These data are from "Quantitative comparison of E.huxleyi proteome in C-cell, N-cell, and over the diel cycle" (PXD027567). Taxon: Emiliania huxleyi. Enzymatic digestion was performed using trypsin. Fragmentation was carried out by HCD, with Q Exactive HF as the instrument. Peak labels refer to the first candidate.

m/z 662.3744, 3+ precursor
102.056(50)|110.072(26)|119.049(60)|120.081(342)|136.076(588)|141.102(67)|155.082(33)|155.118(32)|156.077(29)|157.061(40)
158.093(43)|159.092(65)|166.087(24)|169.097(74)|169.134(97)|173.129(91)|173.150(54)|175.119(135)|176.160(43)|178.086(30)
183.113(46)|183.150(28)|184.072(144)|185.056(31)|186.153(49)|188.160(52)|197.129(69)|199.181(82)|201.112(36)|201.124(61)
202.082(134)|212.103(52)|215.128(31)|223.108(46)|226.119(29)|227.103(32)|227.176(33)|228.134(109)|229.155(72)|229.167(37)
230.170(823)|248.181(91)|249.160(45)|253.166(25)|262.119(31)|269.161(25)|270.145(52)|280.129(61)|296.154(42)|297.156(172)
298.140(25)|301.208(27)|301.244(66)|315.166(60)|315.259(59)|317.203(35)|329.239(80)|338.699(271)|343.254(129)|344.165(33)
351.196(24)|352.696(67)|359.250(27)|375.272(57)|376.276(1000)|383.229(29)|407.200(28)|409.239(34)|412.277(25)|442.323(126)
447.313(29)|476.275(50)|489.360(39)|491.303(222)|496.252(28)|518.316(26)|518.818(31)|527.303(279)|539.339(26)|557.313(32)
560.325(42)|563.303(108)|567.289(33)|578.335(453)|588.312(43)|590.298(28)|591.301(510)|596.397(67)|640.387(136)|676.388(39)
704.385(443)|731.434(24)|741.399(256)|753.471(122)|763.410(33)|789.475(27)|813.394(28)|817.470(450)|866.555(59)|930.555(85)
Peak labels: 376.276 is y1+ +K[TMT6plex], 491.303 is y2+ +D, 578.335 is y3+ +S, 741.399 is y4+ +Y, 329.239 is b1+ +[TMT6plex]-V, 476.275 is b2+ +M[Oxidation], 591.301 is b3+ +D, 704.385 is b4+ +I, 817.470 is b5+ +I, 930.555 is b6+ +I, 359.250 is y1-NH3+, 560.325 is y3-H2O+, 412.277 is b2-CH4SO+, 527.303 is b3-CH4SO+, 640.387 is b4-CH4SO+, 753.471 is b5-CH4SO+, 866.555 is b6-CH4SO+, 301.244 is a1+, 563.303 is a3+, 676.388 is a4+, 789.475 is a5+, 173.129 is internal SL-CO, 183.113 is internal SL-H2O, 184.072 is internal NS-H2O, 199.181 is internal II-CO, 201.124 is internal SL, 202.082 is internal NS, 227.176 is internal II, 228.134 is internal IN, 297.156 is internal INS-H2O, 315.166 is internal INS, 136.076 is immonium Y, 230.170 is intact tag
Best hit: [TMT6plex]-VM[Oxidation]DIIINSLYSDK[TMT6plex] - 99%
Mass error: +2.9 ppm
Explained intensity: 66%
Source protein: Histidine kinase/HSP90-like ATPase domain-containing protein (EHUX00137_LOCUS12267, A0A7S3W7M8)
Measured neutral mass: 1984.101 Da